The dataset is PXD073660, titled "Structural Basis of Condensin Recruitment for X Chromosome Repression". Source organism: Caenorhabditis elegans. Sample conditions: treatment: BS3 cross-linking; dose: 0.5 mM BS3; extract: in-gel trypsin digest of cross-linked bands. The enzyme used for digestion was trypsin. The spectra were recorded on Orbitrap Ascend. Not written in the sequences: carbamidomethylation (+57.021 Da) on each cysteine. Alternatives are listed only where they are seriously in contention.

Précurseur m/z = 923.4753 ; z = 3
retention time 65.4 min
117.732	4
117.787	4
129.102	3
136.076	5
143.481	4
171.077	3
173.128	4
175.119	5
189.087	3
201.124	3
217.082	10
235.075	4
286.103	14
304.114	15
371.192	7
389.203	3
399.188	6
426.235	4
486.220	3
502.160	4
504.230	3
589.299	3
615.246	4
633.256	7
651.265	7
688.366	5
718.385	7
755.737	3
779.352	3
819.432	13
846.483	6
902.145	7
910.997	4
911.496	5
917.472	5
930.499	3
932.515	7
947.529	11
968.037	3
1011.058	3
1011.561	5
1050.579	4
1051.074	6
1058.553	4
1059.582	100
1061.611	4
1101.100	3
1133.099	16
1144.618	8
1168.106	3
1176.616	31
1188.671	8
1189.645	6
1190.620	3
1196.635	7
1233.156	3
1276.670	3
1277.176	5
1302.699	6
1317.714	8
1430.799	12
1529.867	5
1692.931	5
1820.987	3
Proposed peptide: no reliable match
Measured neutral mass: 2767.404 Da